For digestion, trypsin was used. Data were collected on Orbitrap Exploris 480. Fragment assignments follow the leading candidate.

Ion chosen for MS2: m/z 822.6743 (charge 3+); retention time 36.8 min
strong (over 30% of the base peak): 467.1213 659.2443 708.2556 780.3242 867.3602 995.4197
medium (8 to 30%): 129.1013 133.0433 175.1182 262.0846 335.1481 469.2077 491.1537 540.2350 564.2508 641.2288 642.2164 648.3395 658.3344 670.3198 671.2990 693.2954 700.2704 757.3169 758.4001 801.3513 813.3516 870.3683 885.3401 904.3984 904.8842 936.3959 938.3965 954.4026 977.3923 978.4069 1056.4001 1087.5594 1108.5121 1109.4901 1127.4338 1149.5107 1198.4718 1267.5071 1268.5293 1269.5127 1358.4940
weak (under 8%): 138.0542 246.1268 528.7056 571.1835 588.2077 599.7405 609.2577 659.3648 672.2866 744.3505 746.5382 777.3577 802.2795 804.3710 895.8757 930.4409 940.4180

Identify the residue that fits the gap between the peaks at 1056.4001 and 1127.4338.
Observed 71.0337, residue mass 71.0371, matched to alanine (A).

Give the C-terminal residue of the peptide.
Cysteine [C].

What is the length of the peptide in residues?
24 residues long.

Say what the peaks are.
y2 +RC(cam) (335.1481) | y4 +TQ (564.2508) | y5 +E (693.2954) | y6 +S (780.3242) | y7 +S (867.3602) | y8 +A (938.3965) | y9 +G (995.4197) | y10 +L (1108.5121) | y11 +C(cam) (1268.5293) | y18++ (904.3984) | b2 +TC(cam) (262.0846) | b4 +DN (491.1537) | b5 +P (588.2077) | b6 +A (659.2443) | b8 +PE (885.3401) | b11 +GGG (1056.4001) | b12 +A (1127.4338) | b13 +A (1198.4718) | b14 +C(cam) (1358.4940) | y9-H2O (977.3923) | y18-NH3++ (895.8757) | b5-NH3 (571.1835) | b6-H2O (641.2288) | b6-NH3 (642.2164) | C(cam) immonium (133.0433)

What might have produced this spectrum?
TC(cam)DNPAPEGGGAAC(cam)LGASSETQRC(cam) - firm

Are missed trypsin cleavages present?
n = 1; after R23.

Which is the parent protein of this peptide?
MACPF domain-containing protein (A0A8C4EN75), residues 521 to 544.

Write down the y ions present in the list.
y2, y4, y5, y6, y7, y8, y9, y10, y11 and y18.